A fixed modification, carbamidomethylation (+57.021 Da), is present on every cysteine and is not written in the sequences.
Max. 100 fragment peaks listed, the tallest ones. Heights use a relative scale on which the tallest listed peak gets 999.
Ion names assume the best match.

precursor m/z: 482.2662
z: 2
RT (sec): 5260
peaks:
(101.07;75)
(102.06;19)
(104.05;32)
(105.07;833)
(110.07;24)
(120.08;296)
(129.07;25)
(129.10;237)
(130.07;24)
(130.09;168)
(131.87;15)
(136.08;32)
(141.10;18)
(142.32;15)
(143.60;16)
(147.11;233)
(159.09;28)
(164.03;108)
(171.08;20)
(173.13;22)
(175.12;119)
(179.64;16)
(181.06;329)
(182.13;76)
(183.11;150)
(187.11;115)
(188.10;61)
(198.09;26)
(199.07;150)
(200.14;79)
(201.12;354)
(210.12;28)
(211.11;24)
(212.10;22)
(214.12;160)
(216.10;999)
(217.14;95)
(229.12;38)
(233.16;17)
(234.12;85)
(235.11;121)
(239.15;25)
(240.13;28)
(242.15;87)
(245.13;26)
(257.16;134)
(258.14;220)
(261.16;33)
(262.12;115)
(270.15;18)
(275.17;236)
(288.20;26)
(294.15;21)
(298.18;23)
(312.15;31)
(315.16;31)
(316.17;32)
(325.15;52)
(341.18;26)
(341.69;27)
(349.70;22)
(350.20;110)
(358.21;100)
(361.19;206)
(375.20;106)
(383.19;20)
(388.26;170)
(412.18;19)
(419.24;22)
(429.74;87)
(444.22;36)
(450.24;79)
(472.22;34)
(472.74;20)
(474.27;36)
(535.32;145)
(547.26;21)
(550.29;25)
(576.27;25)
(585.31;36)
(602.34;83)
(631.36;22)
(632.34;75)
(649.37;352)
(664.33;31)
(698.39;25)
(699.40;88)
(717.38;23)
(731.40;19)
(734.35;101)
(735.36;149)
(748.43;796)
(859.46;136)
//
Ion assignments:
- 147.11: y1
- 275.17: y2
- 388.26: y3
- 535.32: y4
- 649.37: y5
- 748.43: y6
- 216.10: b2
- 315.16: b3
- 576.27: b5
- 129.10: y1-H2O
- 130.09: y1-NH3
- 257.16: y2-H2O
- 258.14: y2-NH3
- 632.34: y5-NH3
- 859.46: y7-NH3
- 198.09: b2-H2O
- 199.07: b2-NH3
- 412.18: b4-NH3
- 188.10: a2
- 214.12: int. VN
- 233.16: int. FL-CO
- 234.12: int. NF-CO
- 242.15: int. LQ
- 261.16: int. FL
- 262.12: int. NF
- 361.19: int. VNF
- 375.20: int. NFL
- 474.27: int. VNFL
- 101.07: imm(Q)
- 120.08: imm(F)
First choice: SQVNFLQK (almost certain, 99%)
Chemical formula: C43H70N12O13; Calculated monoisotopic mass: 962.5185 Da; Error: -0.7 ppm; Neutral mass: 962.518 Da

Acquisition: organism=Homo sapiens. Experimental condition: material: cell line; strain: TOV112D. Proteolytic enzyme: trypsin. Fragmentation method: HCD.